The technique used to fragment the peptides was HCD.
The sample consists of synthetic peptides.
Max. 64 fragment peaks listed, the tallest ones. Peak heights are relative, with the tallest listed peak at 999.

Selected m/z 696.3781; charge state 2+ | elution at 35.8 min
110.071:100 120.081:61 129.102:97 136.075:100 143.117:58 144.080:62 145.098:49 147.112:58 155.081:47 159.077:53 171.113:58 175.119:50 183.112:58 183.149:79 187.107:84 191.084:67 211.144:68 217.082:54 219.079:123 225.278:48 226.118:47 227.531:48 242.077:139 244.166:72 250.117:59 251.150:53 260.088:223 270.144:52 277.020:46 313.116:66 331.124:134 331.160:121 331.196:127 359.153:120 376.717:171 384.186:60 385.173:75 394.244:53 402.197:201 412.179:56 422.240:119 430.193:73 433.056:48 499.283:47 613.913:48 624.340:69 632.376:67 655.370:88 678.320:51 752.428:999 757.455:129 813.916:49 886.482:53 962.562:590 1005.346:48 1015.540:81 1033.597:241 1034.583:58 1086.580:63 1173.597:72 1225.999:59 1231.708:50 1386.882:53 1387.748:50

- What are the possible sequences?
  #1 GSDVAPLPPNLPSK: 0.99

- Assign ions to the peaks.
  * 129.102 = y1-H2O
* 143.117 = internal VA-CO
* 147.112 = y1
* 171.113 = internal VA
* 183.149 = internal PL-CO
* 211.144 = internal PL
* 242.077 = b3-H2O
* 260.088 = b3
* 331.160 = a4
* 331.196 = y3
* 359.153 = b4
* 376.717 = y7²⁺
* 402.197 = a5
* 412.179 = b5-H2O
* 422.240 = internal LPPN
* 430.193 = b5
* 632.376 = internal PLPPNL
* 655.370 = y6
* 752.428 = y7
* 962.562 = y9
* 1033.597 = y10

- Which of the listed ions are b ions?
  b3, b4 and b5.